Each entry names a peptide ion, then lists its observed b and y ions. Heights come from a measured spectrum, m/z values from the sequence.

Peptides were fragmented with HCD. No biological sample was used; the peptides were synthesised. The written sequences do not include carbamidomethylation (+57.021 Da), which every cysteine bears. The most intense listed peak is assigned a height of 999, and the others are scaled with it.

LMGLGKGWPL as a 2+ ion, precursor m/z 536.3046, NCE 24
m_z: 827.477; int: 999; ann: y8 | m_z: 229.155; int: 492; ann: y2 | m_z: 843.455; int: 438; ann: b8 | m_z: 245.132; int: 322; ann: b2 | m_z: 657.372; int: 242; ann: y6 | m_z: 657.375; int: 242; ann: b7 | m_z: 958.518; int: 117; ann: y9 | m_z: 302.153; int: 115; ann: b3 |
m_z: 470.757; int: 90; ann: b9²⁺ | m_z: 479.763; int: 89; ann: y9²⁺ | m_z: 600.350; int: 63; ann: y5 | m_z: 600.354; int: 63; ann: b6 | m_z: 415.234; int: 59; ann: y3 | m_z: 415.237; int: 59; ann: b4 | m_z: 770.456; int: 50; ann: y7 | m_z: 472.255; int: 15; ann: y4 |
m_z: 472.259; int: 15; ann: b5 | m_z: 414.242; int: 13; ann: y8²⁺ | m_z: 422.231; int: 12; ann: b8²⁺ | m_z: 132.102; int: 12; ann: y1

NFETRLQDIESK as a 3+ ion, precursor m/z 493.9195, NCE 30
m_z: 545.299; int: 999; ann: y9²⁺ | m_z: 609.820; int: 919; ann: y10²⁺ | m_z: 234.145; int: 521; ann: y2 | m_z: 683.354; int: 362; ann: y11²⁺ | m_z: 147.113; int: 299; ann: y1 | m_z: 591.298; int: 261; ann: y5 | m_z: 476.271; int: 218; ann: y4 | m_z: 761.394; int: 130; ann: b6 |
m_z: 363.187; int: 111; ann: y3 | m_z: 494.775; int: 81; ann: y8²⁺ | m_z: 262.119; int: 80; ann: b2 | m_z: 832.441; int: 70; ann: y7 | m_z: 719.357; int: 42; ann: y6 | m_z: 391.161; int: 29; ann: b3

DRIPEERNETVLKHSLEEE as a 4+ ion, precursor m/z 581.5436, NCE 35
m_z: 148.060; int: 999; ann: y1 | m_z: 683.024; int: 566; ann: b17³⁺ | m_z: 640.010; int: 410; ann: b16³⁺ | m_z: 602.315; int: 384; ann: b15³⁺ | m_z: 620.799; int: 359; ann: b10²⁺ | m_z: 611.315; int: 321; ann: b5 | m_z: 670.334; int: 321; ann: b11²⁺ | m_z: 726.038; int: 297; ann: b18³⁺ |
m_z: 726.876; int: 276; ann: b12²⁺ | m_z: 570.276; int: 265; ann: b9²⁺ | m_z: 790.923; int: 260; ann: b13²⁺ | m_z: 573.304; int: 125; ann: b14³⁺ | m_z: 385.219; int: 125; ann: b3 | m_z: 505.754; int: 103; ann: b8²⁺ | m_z: 657.333; int: 66; ann: y11²⁺ | m_z: 272.135; int: 59; ann: b2 |
m_z: 448.733; int: 50; ann: b7²⁺ | m_z: 277.103; int: 45; ann: y2 | m_z: 792.405; int: 44; ann: y13²⁺ | m_z: 871.416; int: 44; ann: y7 | m_z: 740.357; int: 43; ann: b6

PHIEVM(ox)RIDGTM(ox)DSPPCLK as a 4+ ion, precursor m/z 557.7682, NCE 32
m_z: 614.333; int: 999; ann: y5 | m_z: 517.280; int: 504; ann: y4 | m_z: 235.119; int: 348; ann: b2 | m_z: 307.670; int: 322; ann: y5²⁺ | m_z: 633.319; int: 289; ann: b11²⁺ | m_z: 764.350; int: 198; ann: b13²⁺ | m_z: 147.113; int: 145; ann: y1 | m_z: 706.837; int: 125; ann: b12²⁺ |
m_z: 701.365; int: 118; ann: y6 | m_z: 816.392; int: 107; ann: y7 | m_z: 582.795; int: 96; ann: b10²⁺ | m_z: 554.284; int: 90; ann: b9²⁺ | m_z: 477.246; int: 85; ann: b4 | m_z: 502.574; int: 73; ann: y13³⁺ | m_z: 420.228; int: 64; ann: y3 | m_z: 538.913; int: 60; ann: b14³⁺ |
m_z: 576.314; int: 56; ann: b5 | m_z: 496.771; int: 54; ann: b8²⁺ | m_z: 807.866; int: 52; ann: b14²⁺ | m_z: 260.197; int: 50; ann: y2 | m_z: 440.229; int: 50; ann: b7²⁺ | m_z: 348.203; int: 44; ann: b3 | m_z: 471.560; int: 33; ann: b12³⁺ | m_z: 723.349; int: 32; ann: b6 |
m_z: 259.144; int: 10; ann: y4²⁺